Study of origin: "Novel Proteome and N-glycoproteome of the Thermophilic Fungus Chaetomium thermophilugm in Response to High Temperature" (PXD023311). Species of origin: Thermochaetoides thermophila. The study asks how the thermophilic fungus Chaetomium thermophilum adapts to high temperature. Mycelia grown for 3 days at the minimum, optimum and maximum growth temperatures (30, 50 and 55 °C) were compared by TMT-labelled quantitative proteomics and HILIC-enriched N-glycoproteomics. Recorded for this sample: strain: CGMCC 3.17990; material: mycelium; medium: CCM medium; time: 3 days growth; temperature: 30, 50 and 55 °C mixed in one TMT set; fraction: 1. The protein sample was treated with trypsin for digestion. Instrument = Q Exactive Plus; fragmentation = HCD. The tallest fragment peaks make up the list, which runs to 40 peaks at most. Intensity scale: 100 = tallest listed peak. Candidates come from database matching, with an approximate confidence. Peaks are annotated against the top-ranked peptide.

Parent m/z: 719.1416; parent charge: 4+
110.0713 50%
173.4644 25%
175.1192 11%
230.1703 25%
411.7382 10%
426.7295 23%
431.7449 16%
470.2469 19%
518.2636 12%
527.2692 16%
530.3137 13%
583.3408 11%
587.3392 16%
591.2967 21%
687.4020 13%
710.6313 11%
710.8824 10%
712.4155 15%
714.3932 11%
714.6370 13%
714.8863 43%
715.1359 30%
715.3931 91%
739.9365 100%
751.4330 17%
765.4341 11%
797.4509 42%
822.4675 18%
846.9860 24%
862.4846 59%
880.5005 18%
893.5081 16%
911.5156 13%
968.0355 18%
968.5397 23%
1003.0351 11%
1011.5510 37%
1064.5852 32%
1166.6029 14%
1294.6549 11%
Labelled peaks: 175.1192 = y1 | 712.4155 = y6 | 880.5005 = y8 | 1064.5852 = y10 | 739.9365 = y12^2+ | 797.4509 = y13^2+ | 846.9860 = y14^2+ | 968.0355 = y16^2+ | 1011.5510 = y17^2+ | 530.3137 = b4 | 587.3392 = b5 | 715.3931 = b6 | 426.7295 = b7^2+ | 470.2469 = b8^2+ | 527.2692 = b9^2+ | 591.2967 = b10^2+ | 1003.0351 = y17-NH3^2+ | 518.2636 = b9-H2O^2+ | 687.4020 = a6 | 714.6370 = prec-H2O^4+ | 714.8863 = prec-NH3^4+ | 110.0713 = immonium H | 230.1703 = cleaved tag | 715.1359 = prec-NH3^4+ 13C | 968.5397 = y16^2+ 13C
Proposed sequence: [+229.1629]-GATAGQHSNQVN[+0.9840]GK[+229.1629]PSPAPQQALR (99%)
Modifications: a TMT 6/10/11-plex tag on the N-terminus, deamidation on N12 and a TMT 6/10/11-plex tag on K14
Theoretical neutral mass: 2872.5309 Da
Bond coverage: 13 of 23
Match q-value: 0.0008
From protein: SWR1-complex protein 3 domain-containing protein (CTHT_0018040, G0S2Q0)
Protein positions: 514-537
Residues whose order the peaks leave open: G1-A4, G13-K14, P15-S16, P17-A18, P19-L23